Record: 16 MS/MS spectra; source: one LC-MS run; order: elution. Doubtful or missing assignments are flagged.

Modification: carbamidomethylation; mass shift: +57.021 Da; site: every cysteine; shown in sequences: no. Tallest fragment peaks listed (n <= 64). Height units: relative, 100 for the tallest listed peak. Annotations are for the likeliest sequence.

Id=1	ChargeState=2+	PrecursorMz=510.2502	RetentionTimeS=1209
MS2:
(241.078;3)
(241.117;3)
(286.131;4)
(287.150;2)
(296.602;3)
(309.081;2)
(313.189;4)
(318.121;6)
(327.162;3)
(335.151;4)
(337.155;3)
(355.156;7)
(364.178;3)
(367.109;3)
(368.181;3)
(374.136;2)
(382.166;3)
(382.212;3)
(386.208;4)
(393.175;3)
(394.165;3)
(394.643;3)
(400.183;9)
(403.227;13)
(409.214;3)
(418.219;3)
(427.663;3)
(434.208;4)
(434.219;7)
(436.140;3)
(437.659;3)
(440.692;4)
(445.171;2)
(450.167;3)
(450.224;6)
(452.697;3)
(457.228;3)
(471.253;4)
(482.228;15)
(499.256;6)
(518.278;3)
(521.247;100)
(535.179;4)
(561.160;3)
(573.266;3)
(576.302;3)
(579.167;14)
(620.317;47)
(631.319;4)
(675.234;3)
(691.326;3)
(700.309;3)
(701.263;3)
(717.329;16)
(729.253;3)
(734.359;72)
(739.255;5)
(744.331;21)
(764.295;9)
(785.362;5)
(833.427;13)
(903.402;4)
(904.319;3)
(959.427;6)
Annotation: 313.189 (internal VNV), 318.121 (y2-NH3+), 335.151 (y2+), 382.166 (b4-H2O+), 400.183 (b4+), 434.219 (y3+), 471.253 (a5+), 482.228 (b5-NH3+), 499.256 (b5+), 521.247 (y4+), 620.317 (y5+), 717.329 (y6-NH3+), 734.359 (y6+), 833.427 (y7+)
Peptide candidates: {"ADVNVSVCR": "almost certain"}
Molecular formula: C40H70N14O15S
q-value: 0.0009
Protein: Aspartyl/glutamyl-tRNA(Asn/Gln) amidotransferase subunit B (gatB, Q9A5L1)
Observed mass: 1018.486 Da

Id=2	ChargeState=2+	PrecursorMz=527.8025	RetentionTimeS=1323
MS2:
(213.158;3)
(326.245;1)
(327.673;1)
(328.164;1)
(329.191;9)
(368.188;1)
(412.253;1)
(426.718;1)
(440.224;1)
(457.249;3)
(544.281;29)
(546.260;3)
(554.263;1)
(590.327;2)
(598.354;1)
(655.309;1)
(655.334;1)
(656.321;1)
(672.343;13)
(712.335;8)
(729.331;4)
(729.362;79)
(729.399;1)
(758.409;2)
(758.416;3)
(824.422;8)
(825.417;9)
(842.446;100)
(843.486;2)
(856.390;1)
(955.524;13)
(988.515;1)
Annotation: 213.158 (b2+), 326.245 (b3+), 327.673 (y6-H2O++), 328.164 (y6-NH3++), 329.191 (y3+), 412.253 (internal LLGQ), 440.224 (y4-NH3+), 457.249 (y4+), 544.281 (y5+), 598.354 (b6+), 655.309 (y6-NH3+), 672.343 (y6+), 712.335 (y7-NH3+), 729.362 (y7+), 824.422 (y8-H2O+), 825.417 (y8-NH3+), 842.446 (y8+), 955.524 (y9+)
Peptide candidates: {"VLLGQSQGPR": "almost certain"}
Molecular formula: C45H79N15O14
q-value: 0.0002
Protein: Lysine--tRNA ligase (lysS, B8GXH3)
Observed mass: 1053.590 Da
Peptide ends: one end was not made by the enzyme

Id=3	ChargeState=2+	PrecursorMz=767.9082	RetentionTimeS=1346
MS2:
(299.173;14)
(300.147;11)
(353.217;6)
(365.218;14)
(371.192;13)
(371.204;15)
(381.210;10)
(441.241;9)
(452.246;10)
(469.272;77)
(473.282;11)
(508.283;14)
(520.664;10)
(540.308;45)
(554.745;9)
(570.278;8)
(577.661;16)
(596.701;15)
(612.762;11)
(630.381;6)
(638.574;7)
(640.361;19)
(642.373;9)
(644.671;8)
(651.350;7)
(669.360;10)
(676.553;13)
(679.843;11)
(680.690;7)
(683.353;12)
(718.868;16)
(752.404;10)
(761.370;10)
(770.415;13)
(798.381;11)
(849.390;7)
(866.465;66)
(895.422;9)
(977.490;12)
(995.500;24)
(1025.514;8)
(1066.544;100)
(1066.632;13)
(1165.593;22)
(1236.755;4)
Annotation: 299.173 (b3+), 365.218 (internal PAPV), 371.192 (internal AVAE), 452.246 (b5-NH3+), 469.272 (b5+), 540.308 (b6+), 640.361 (y6+), 651.350 (b7-H2O+), 669.360 (b7+), 866.465 (y8+), 977.490 (y9-H2O+), 995.500 (y9+), 1066.544 (y10+), 1165.593 (y11+)
Peptide candidates: {"VAQAVAEPEPAPVEK": "highly likely"}
Molecular formula: C68H111N17O23
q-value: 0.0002
Protein: Nucleoside-diphosphate-sugar epimerase (CCNA_02942, A0A0H3CAD1)
Observed mass: 1533.802 Da
Peptide ends: one end was not made by the enzyme

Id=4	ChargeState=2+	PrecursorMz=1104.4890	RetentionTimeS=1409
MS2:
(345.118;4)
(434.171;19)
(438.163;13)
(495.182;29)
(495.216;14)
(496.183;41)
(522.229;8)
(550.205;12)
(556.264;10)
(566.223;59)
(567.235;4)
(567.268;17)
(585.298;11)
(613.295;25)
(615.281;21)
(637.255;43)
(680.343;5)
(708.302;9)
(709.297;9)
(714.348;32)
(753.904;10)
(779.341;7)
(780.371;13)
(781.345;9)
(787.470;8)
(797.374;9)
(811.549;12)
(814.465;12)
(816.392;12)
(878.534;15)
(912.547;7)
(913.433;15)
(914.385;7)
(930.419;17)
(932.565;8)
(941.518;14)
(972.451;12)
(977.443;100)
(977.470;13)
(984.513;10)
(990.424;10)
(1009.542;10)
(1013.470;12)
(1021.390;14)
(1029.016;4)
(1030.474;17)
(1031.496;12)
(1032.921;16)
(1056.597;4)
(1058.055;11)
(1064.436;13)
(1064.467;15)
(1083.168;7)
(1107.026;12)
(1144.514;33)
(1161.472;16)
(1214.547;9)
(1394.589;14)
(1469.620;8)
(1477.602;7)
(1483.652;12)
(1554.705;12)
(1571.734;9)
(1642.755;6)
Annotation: 438.163 (y4+), 495.182 (y5+), 556.264 (b5+), 566.223 (y6+), 585.298 (a6+), 613.295 (b6+), 637.255 (y7+), 708.302 (y8+), 714.348 (b7+), 779.341 (y9+), 797.374 (b8-H2O+), 913.433 (y11-CH4SO+), 930.419 (b9+), 977.443 (y11+), 1064.467 (y12+), 1144.514 (b11+), 1161.472 (y13-H2O+), 1477.602 (y16-NH3+), 1483.652 (b15-NH3+), 1554.705 (b16-NH3+), 1571.734 (b16+), 1642.755 (b17+)
Peptide candidates: {"VDVNQGTTDVDSPTAAAAGGTM[Oxidation]N": "almost certain"}
Molecular formula: C87H142N26O39S
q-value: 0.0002
Protein: TonB-dependent receptor (CCNA_00210, A0A0H3C4Q2)
Observed mass: 2206.963 Da
Peptide ends: one end was not made by the enzyme

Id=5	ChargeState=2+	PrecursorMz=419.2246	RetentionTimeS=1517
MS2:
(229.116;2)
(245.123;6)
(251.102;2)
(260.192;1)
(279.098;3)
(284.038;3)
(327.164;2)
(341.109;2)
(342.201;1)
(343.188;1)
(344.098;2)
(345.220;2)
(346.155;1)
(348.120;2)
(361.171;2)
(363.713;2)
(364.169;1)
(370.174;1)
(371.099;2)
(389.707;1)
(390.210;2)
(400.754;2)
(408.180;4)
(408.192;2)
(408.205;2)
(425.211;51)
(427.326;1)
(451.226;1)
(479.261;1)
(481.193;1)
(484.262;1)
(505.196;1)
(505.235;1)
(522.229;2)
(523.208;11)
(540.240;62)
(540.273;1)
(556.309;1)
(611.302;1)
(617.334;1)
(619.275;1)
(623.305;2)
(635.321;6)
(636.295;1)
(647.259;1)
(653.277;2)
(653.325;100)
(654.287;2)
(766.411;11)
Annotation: 229.116 (internal LD), 245.123 (y2-NH3+), 251.102 (internal YS), 279.098 (internal DY), 327.164 (y5++), 342.201 (internal LLD), 408.192 (y3-NH3+), 425.211 (y3+), 522.229 (y4-H2O+), 523.208 (y4-NH3+), 540.240 (y4+), 635.321 (y5-H2O+), 636.295 (y5-NH3+), 653.325 (y5+), 766.411 (y6+)
Peptide candidates: {"ALLDYSR": "almost certain"}
Molecular formula: C37H60N10O12
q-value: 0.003
Protein: Histidinol dehydrogenase (hisD, Q9A5V1)
Observed mass: 836.435 Da
Peptide ends: one end was not made by the enzyme

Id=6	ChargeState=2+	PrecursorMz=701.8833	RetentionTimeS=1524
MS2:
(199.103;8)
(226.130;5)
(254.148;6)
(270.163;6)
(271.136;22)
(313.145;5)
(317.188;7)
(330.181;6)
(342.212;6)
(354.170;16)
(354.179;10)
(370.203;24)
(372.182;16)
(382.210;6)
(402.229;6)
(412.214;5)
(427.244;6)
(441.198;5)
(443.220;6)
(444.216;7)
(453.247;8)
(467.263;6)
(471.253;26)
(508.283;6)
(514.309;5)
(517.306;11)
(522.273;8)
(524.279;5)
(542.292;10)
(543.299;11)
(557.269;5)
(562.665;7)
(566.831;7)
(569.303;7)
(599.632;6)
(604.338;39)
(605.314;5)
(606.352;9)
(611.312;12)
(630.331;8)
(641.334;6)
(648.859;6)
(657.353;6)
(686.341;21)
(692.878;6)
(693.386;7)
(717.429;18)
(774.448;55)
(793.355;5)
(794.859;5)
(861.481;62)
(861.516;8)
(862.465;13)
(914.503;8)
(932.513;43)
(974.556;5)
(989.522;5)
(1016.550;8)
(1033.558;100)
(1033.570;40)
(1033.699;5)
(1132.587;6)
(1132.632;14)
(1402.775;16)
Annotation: 271.136 (b4+), 317.188 (y3+), 342.212 (a5+), 370.203 (b5+), 453.247 (b6-H2O+), 471.253 (b6+), 508.283 (y11-H2O++), 517.306 (y5+), 524.279 (b7-H2O+), 542.292 (b7+), 604.338 (y6+), 611.312 (b8-H2O+), 657.353 (y15-H2O++), 686.341 (b9+), 692.878 (precursor-H2O++), 693.386 (precursor-NH3++), 717.429 (y7+), 774.448 (y8+), 861.481 (y9+), 914.503 (y10-H2O+), 932.513 (y10+), 1016.550 (y11-NH3+), 1033.558 (y11+), 1132.632 (y12+)
Peptide candidates: {"AAGAVTASGISTVAAR": "almost certain"}
Molecular formula: C58H103N19O21
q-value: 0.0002
Protein: Polar localization protein TipN (tipN, A0A0H3C899)
Observed mass: 1401.752 Da
Peptide ends: one end was not made by the enzyme

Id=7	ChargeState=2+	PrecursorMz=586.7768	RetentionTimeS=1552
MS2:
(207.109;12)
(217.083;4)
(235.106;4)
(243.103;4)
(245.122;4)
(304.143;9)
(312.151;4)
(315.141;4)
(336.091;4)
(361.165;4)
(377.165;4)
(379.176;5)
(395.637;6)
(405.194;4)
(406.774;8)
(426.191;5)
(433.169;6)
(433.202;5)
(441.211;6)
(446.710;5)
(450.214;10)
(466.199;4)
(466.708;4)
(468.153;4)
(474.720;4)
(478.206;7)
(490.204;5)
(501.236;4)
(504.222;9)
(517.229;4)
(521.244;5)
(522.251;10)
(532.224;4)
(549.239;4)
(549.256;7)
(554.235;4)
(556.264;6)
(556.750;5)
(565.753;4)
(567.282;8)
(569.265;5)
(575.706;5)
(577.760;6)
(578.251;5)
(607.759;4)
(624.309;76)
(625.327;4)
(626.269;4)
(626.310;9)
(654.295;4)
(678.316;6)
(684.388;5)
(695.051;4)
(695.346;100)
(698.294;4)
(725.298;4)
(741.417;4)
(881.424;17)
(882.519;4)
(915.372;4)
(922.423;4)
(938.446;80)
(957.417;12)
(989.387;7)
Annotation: 207.109 (a2+), 235.106 (b2+), 304.143 (y5-NH3++), 315.141 (internal GWA), 441.211 (y7++), 450.214 (a4+), 478.206 (b4+), 521.244 (a5+), 549.239 (b5+), 567.282 (y4+), 577.760 (precursor-H2O++), 578.251 (precursor-NH3++), 624.309 (y5+), 678.316 (y6-NH3+), 695.346 (y6+), 881.424 (y7+), 938.446 (y8+)
Peptide candidates: {"AYGWAGYQTR": "almost certain"}
Molecular formula: C54H73N15O15
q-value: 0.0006
Protein: TonB-dependent outer membrane receptor (CCNA_01738, A0A0H3C848)
Observed mass: 1171.539 Da
Peptide ends: one end was not made by the enzyme

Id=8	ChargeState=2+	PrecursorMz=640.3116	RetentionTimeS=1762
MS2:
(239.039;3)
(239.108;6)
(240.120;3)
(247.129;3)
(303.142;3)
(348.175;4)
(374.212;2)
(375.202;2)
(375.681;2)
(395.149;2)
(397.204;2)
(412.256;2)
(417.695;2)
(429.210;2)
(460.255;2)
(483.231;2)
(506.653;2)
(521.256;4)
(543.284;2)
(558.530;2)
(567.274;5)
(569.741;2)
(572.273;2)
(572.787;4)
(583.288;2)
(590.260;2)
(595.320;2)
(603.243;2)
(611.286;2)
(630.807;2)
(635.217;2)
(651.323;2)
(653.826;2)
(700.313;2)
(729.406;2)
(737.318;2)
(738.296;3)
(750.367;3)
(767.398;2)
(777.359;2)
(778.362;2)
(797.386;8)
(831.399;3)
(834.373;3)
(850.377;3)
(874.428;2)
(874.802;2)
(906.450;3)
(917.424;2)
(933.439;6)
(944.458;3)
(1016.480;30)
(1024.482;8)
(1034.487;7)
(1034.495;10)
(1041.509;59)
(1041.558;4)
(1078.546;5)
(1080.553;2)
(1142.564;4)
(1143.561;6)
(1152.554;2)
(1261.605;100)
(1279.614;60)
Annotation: 239.108 (b2+), 483.231 (b4+), 521.256 (y8++), 797.386 (y6+), 944.458 (y7+), 1024.482 (y8-NH3+), 1041.509 (y8+), 1142.564 (y9+), 1279.614 (precursor+)
Peptide candidates: {"HTPFFTNYRP": "more likely than not"}
Observed mass: 1278.609 Da

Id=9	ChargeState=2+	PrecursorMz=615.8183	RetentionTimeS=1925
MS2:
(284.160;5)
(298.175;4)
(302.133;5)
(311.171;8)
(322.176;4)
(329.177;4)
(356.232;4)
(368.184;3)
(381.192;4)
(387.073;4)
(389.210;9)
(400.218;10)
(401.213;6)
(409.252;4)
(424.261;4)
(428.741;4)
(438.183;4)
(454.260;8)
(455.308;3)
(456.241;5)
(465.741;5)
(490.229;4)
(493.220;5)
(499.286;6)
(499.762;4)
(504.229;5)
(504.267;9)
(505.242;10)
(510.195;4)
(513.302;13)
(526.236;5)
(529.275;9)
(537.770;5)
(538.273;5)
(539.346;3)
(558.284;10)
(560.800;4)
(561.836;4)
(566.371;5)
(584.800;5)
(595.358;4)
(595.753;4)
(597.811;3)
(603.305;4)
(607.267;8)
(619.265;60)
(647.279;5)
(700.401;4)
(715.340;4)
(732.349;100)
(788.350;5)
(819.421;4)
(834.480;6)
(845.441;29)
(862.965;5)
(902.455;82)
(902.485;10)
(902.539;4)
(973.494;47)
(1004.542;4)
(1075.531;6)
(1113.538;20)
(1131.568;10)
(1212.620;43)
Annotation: 311.171 (b4-H2O+), 329.177 (b4+), 389.210 (y3+), 499.286 (b6+), 537.770 (y10++), 538.273 (y10++ 13C), 619.265 (y5+), 732.349 (y6+), 845.441 (y7+), 902.455 (y8+), 973.494 (y9+), 1113.538 (y11-H2O+), 1131.568 (y11+)
Peptide candidates: {"VGTAGLLDDVDR": "almost certain"}
Molecular formula: C51H87N15O20
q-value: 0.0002
Protein: Outer membrane protein assembly factor BamA (bamA, A0A0H3C9L0)
Observed mass: 1229.622 Da
Peptide ends: one end was not made by the enzyme

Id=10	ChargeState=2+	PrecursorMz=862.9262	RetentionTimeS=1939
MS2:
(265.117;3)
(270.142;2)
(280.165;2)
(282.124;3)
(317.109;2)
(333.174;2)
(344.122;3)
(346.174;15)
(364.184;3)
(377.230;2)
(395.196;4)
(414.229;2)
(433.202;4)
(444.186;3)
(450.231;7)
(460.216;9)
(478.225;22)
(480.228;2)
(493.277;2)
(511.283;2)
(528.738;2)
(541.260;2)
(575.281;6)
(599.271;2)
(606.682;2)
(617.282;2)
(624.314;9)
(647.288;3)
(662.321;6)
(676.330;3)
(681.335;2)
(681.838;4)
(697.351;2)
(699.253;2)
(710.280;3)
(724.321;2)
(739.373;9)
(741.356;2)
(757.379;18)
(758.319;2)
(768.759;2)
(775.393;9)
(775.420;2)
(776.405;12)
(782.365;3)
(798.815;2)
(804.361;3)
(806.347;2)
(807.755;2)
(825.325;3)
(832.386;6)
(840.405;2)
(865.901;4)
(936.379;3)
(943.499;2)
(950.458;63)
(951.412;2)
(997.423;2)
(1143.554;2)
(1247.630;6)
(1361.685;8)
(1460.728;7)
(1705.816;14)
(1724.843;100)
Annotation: 265.117 (b2+), 333.174 (y3+), 346.174 (b3-H2O+), 364.184 (b3+), 450.231 (a4+), 460.216 (b4-H2O+), 478.225 (b4+), 575.281 (b5+), 624.314 (y12++), 662.321 (b6+), 681.335 (y13++), 757.379 (b7-H2O+), 775.393 (b7+), 782.365 (y7+), 943.499 (b9+), 950.458 (y9+), 1247.630 (y12+), 1361.685 (y13+), 1460.728 (y14+), 1724.843 (precursor+)
Peptide candidates: {"YTVNPSIPASTFNADK": "almost certain"}
Molecular formula: C77H117N19O26
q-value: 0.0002
Protein: TonB dependent receptor (CCNA_03615, A0A0H3CDK2)
Observed mass: 1723.838 Da
Peptide ends: one end was not made by the enzyme

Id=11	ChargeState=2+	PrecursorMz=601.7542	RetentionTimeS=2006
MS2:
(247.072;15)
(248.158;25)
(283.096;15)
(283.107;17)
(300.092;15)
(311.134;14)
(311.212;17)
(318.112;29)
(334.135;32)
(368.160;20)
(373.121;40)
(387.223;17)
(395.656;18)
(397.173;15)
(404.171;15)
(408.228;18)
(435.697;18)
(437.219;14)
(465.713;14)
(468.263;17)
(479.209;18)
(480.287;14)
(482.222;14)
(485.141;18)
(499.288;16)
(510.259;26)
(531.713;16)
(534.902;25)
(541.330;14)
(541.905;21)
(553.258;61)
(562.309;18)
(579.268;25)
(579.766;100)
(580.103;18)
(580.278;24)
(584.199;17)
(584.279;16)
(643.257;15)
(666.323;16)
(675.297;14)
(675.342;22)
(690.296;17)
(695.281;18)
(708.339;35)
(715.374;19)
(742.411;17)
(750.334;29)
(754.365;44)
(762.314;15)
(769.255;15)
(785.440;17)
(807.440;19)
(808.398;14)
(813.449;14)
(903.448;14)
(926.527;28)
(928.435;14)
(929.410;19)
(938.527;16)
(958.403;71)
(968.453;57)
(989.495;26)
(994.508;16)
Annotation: 247.072 (b2+), 318.112 (b3+), 643.257 (b6+), 754.365 (y7+), 958.403 (b9+)
Peptide candidates: {"MDAMPPSDLPE": "more likely than not"}
Observed mass: 1201.494 Da

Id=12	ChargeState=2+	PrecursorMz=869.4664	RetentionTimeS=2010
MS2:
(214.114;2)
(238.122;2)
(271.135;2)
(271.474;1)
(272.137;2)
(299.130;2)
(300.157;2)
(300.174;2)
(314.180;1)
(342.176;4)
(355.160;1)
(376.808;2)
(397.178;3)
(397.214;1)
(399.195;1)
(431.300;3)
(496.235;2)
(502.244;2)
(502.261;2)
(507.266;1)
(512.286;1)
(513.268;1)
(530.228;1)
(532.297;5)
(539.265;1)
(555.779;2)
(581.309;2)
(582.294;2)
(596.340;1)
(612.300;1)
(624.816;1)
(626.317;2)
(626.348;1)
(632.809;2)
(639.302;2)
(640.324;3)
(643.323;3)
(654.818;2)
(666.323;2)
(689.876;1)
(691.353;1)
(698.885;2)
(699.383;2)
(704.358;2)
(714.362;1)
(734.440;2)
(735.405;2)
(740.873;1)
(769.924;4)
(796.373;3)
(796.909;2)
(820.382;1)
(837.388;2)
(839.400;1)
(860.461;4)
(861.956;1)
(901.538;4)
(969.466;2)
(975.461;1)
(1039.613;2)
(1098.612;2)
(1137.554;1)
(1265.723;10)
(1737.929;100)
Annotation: no ion series assigned
Peptide candidates: unassigned
Observed mass: 1736.918 Da

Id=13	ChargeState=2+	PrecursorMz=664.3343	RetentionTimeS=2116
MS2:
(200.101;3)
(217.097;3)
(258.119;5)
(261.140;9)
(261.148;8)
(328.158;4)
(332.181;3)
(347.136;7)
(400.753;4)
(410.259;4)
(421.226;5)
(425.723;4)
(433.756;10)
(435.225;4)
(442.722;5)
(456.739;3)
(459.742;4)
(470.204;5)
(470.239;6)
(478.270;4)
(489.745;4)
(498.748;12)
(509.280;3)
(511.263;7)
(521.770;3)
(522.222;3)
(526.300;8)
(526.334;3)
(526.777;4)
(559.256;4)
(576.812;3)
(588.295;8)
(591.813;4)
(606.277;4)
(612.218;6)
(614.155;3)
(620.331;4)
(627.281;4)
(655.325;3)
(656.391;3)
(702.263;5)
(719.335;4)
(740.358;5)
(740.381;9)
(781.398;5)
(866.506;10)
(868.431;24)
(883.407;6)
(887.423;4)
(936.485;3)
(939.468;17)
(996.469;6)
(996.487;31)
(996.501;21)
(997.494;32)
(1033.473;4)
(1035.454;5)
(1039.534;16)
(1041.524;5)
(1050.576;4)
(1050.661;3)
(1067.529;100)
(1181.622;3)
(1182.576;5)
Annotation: 200.101 (internal GAA), 261.148 (y2+), 332.181 (y3+), 470.239 (b10++), 489.745 (b11-H2O++), 498.748 (b11++), 588.295 (y7+), 627.281 (b6+), 655.325 (precursor-H2O++), 740.381 (b7+), 868.431 (b9+), 939.468 (b10+), 996.487 (b11+), 997.494 (b11+ 13C), 1039.534 (a12+), 1067.529 (b12+)
Peptide candidates: {"SMTGHLLGAAGAIE": "more likely than not"}
Observed mass: 1326.654 Da

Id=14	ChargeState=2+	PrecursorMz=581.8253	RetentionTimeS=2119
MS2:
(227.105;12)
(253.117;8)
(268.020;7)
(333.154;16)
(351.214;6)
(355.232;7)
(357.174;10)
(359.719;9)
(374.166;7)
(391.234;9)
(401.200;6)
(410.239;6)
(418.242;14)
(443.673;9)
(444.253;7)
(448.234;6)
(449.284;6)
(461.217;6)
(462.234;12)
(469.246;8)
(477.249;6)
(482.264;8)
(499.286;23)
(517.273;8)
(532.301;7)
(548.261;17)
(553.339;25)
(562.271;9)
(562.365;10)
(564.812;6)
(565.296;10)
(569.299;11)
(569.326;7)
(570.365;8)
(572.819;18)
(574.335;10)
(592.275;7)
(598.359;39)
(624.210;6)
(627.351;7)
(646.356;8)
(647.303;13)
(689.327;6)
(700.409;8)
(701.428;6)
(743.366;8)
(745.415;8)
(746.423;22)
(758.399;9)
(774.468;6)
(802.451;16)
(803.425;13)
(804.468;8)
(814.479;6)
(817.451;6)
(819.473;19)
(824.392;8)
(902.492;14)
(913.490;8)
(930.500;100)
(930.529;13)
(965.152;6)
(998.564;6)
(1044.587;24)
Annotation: 333.154 (internal FGQ), 357.174 (internal EQV), 401.200 (y4-NH3+), 482.264 (b4-NH3+), 499.286 (b4+), 548.261 (y5-NH3+), 565.296 (y5+), 572.819 (precursor-H2O++), 598.359 (b5+), 646.356 (y6-H2O+), 745.415 (b6+), 802.451 (b7+), 913.490 (b8-NH3+), 930.500 (b8+)
Peptide candidates: {"KIEQVFGQLT": "almost certain"}
Molecular formula: C53H87N13O16
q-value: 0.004
Protein: Chemotaxis receiver domain protein cheYII (CCNA_00446, A0A0H3C4P3)
Observed mass: 1161.636 Da
Peptide ends: one end was not made by the enzyme

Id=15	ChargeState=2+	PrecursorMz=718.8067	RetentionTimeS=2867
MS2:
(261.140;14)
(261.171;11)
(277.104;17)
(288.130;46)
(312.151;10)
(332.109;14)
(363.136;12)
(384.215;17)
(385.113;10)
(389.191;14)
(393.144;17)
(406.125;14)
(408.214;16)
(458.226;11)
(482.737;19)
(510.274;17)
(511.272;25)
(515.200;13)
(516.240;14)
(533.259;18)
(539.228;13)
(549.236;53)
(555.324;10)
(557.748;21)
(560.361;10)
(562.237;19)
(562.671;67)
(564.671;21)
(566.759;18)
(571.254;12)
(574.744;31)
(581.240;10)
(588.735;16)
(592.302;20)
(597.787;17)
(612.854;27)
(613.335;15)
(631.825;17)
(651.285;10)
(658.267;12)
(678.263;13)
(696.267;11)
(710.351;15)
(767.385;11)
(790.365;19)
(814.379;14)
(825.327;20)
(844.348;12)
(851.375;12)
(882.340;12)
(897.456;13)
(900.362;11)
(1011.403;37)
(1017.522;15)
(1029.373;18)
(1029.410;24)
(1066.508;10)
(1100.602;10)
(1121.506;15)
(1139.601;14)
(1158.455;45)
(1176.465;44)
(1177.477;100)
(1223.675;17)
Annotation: 261.140 (y2+), 288.130 (a2+), 408.214 (y3+), 515.200 (b9++), 588.735 (b10++), 678.263 (b6-H2O+), 696.267 (b6+), 825.327 (b7-H2O+), 882.340 (b8-H2O+), 900.362 (b8+), 1011.403 (b9-H2O+), 1029.410 (b9+), 1121.506 (y10+), 1158.455 (b10-H2O+), 1176.465 (b10+)
Peptide candidates: {"EWGDHAFGEFLE": "more likely than not"}
Observed mass: 1435.599 Da

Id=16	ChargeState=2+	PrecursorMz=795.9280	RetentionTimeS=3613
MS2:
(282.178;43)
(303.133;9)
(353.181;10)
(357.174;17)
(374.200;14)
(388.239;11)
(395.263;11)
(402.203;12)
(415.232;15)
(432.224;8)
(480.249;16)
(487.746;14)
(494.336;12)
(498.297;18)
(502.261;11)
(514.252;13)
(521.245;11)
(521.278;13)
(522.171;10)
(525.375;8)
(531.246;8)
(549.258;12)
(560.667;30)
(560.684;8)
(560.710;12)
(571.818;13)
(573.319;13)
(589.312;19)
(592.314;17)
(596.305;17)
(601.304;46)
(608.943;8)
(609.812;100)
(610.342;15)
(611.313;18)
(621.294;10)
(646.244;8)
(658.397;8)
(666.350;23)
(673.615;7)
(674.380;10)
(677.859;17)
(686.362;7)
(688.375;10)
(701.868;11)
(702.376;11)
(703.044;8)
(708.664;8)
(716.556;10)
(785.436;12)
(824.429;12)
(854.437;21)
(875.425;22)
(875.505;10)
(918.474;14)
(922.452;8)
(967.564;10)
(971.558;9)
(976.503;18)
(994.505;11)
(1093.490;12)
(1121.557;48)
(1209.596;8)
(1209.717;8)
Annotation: 374.200 (a5+), 402.203 (b5+), 531.246 (b6-H2O+), 549.258 (b6+), 674.380 (y7+), 971.558 (y10+), 1121.557 (b12+)
Peptide candidates: {"VTSGGFAPSLGFPIAIG": "highly likely"}
Molecular formula: C75H115N17O21
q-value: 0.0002
Protein: aminomethyltransferase (gcvT, A0A0H3CD57)
Observed mass: 1589.841 Da
Peptide ends: one end was not made by the enzyme

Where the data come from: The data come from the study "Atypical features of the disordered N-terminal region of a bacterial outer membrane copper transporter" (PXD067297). The sample under study is from Caulobacter vibrioides NA1000. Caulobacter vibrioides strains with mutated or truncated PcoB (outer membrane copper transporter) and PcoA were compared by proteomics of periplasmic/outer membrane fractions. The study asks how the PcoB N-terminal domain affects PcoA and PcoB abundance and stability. Conditions of this sample: strain: NA1000; medium: PYE. The protease here was trypsin. Acquired on timsTOF Pro.